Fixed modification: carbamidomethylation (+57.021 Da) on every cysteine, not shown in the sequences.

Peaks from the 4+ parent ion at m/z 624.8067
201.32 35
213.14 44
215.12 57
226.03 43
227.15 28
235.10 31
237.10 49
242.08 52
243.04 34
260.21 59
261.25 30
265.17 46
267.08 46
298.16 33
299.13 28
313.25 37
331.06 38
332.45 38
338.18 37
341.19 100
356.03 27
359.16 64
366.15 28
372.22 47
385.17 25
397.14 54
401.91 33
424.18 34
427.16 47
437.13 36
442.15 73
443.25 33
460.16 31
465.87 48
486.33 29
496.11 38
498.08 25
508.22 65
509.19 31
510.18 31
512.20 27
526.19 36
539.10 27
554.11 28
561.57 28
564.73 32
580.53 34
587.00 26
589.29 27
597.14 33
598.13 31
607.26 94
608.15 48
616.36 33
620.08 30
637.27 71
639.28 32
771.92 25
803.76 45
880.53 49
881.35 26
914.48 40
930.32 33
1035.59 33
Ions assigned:
338.18,y2 +YR
437.13,y3 +V
508.22,y4 +A
637.27,y5 +E
803.76,y14^2
930.32,b18^2
771.92,b15-H2O^2
Candidate peptides:
* GKVDADAYAASRPEEAEVEAVYR | probable, 90%
Monoisotopic mass: 2495.1928 Da
Explained intensity: 12%
Cleavages seen: 5 of 22
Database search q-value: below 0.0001
Protein: Allantoinase (allB, O32137)
Position in protein: 201-223
Stretches of unproven order: G1-A9, A10-V18, Y22-R23

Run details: Biological source: Bacillus subtilis subsp. subtilis NCIB 3610 = ATCC 6051 = DSM 10. Sample details: strain: NCIB 3610; material: pellicle biofilm cells; time: 28 h. Protease for the digest: trypsin. The fragmentation method was HCD. Low-resolution MS/MS; allow 0.5 m/z on fragment masses.